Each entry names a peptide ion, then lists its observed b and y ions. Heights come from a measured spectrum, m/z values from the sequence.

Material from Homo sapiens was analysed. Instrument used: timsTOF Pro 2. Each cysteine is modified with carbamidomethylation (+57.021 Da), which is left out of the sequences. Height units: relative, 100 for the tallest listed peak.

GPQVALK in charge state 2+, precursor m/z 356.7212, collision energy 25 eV
pic 430.302 / 100.0 (y4)
pic 558.361 / 82.3 (y5)
pic 331.234 / 54.4 (y3)
pic 260.197 / 48.1 (y2)
pic 283.140 / 34.2 (b3)
pic 453.246 / 27.9 (b5)

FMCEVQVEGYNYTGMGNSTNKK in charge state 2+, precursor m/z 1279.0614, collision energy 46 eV
pic 490.298 / 100.0 (y4)
pic 1023.427 / 100.0 (b8)
pic 577.330 / 89.6 (y5)
pic 748.395 / 86.2 (y7)
pic 1080.449 / 79.3 (b9)
pic 1314.611 / 37.9 (y12)

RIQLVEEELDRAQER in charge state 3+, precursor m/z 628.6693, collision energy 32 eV
pic 330.183 / 100.0 (y5++)
pic 508.760 / 100.0 (y8++)
pic 444.238 / 97.7 (y7++)
pic 739.446 / 88.1 (b6)
pic 573.281 / 81.1 (y9++)
pic 503.257 / 78.8 (y4)
pic 511.335 / 78.3 (b4)
pic 855.444 / 62.6 (b14++)
pic 610.404 / 61.1 (b5)
pic 687.336 / 56.1 (y11++)
pic 864.450 / 50.5 (y14++)
pic 868.489 / 42.4 (b7)
pic 807.908 / 41.2 (y13++)
pic 398.251 / 38.1 (b3)
pic 691.375 / 38.1 (b11++)
pic 387.696 / 34.4 (y6++)
pic 997.531 / 32.1 (b8)
pic 637.802 / 30.6 (y10++)
pic 790.923 / 30.1 (b13++)
pic 1225.642 / 28.5 (b10)
pic 743.878 / 20.5 (y12++)
pic 555.811 / 15.7 (b9++)
pic 270.192 / 13.9 (b2)
pic 305.705 / 13.9 (b5++)
pic 726.894 / 13.6 (b12++)
pic 304.162 / 13.4 (y2)
pic 499.269 / 13.4 (b8++)
pic 613.325 / 13.1 (b10++)
pic 432.220 / 12.9 (y3)
pic 434.748 / 12.1 (b7++)
pic 659.358 / 10.9 (y5)
pic 1145.555 / 10.9 (y9)
pic 370.227 / 9.6 (b6++)
pic 774.385 / 6.8 (y6)
pic 1274.597 / 6.8 (y10)
pic 1016.512 / 5.3 (y8)
pic 256.171 / 3.0 (b4++)
pic 1110.615 / 2.5 (b9)

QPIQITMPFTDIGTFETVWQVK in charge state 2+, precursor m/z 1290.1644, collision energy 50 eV
pic 659.388 / 100.0 (y5)
pic 812.433 / 89.2 (b7)
pic 681.393 / 69.9 (b6)
pic 339.203 / 67.5 (b3)
pic 1422.726 / 65.0 (y12)
pic 580.345 / 61.4 (b5)
pic 374.240 / 44.6 (y3)
pic 1036.546 / 39.8 (y8)
pic 1137.594 / 26.5 (y9)
pic 889.478 / 25.3 (y7)
pic 467.261 / 12.0 (b4)
pic 560.319 / 12.0 (y4)
pic 1307.699 / 12.0 (y11)

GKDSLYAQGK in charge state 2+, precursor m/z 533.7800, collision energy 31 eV
pic 403.230 / 100.0 (y4)
pic 388.183 / 75.7 (b4)
pic 881.436 / 60.4 (y8)
pic 332.193 / 58.5 (y3)
pic 501.267 / 56.7 (b5)
pic 301.151 / 52.2 (b3)
pic 566.293 / 49.6 (y5)
pic 679.377 / 42.3 (y6)
pic 735.367 / 41.4 (b7)
pic 766.409 / 12.6 (y7)
pic 863.426 / 9.0 (b8)

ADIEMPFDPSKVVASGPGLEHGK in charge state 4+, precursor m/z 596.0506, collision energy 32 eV
pic 1051.553 / 100.0 (y11)
pic 737.394 / 90.9 (y7)
pic 881.448 / 87.9 (y9)
pic 441.227 / 63.6 (y9++)
pic 341.193 / 33.3 (y3)
pic 429.198 / 33.3 (b4)
pic 952.485 / 33.3 (y10)
pic 640.341 / 30.3 (y6)
pic 794.416 / 30.3 (y8)

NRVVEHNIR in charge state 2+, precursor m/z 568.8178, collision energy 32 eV
pic 288.203 / 100.0 (y2)
pic 271.151 / 58.3 (b2)
pic 598.331 / 55.2 (b5)
pic 539.305 / 37.5 (y4)
pic 767.416 / 31.2 (y6)
pic 469.288 / 29.2 (b4)
pic 735.390 / 27.1 (b6)
pic 668.347 / 11.5 (y5)
pic 866.484 / 10.4 (y7)

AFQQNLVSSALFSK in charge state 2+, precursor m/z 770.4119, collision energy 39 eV
pic 1065.594 / 100.0 (y10)
pic 951.551 / 81.4 (y9)
pic 347.171 / 61.9 (b3)
pic 702.357 / 56.7 (b6)
pic 652.366 / 55.7 (y6)
pic 838.467 / 51.6 (y8)
pic 234.145 / 50.5 (y2)
pic 565.334 / 50.5 (y5)
pic 739.398 / 46.4 (y7)
pic 381.213 / 42.3 (y3)
pic 494.297 / 38.1 (y4)
pic 801.425 / 29.9 (b7)
pic 1193.652 / 28.9 (y11)
pic 475.230 / 25.8 (b4)

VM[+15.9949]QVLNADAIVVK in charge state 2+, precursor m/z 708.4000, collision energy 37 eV
pic 375.170 / 100.0 (b3)
pic 587.322 / 72.7 (b5)
pic 458.334 / 69.8 (y4)
pic 942.562 / 69.8 (y9)
pic 474.238 / 61.3 (b4)
pic 1169.689 / 60.4 (y11)
pic 529.371 / 50.0 (y5)
pic 247.111 / 48.1 (b2)
pic 1041.630 / 42.5 (y10)
pic 345.250 / 39.6 (y3)
pic 246.181 / 35.8 (y2)
pic 829.478 / 35.8 (y8)
pic 715.435 / 29.2 (y7)
pic 958.466 / 20.8 (b9)
pic 644.398 / 19.8 (y6)
pic 887.429 / 18.9 (b8)
pic 1071.550 / 11.3 (b10)
pic 701.365 / 10.4 (b6)

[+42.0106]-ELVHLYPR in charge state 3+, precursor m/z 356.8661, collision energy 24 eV
pic 435.235 / 100.0 (y3)
pic 548.319 / 47.7 (y4)
pic 685.378 / 22.7 (y5)
pic 384.213 / 13.6 (b3)
pic 521.272 / 11.4 (b4)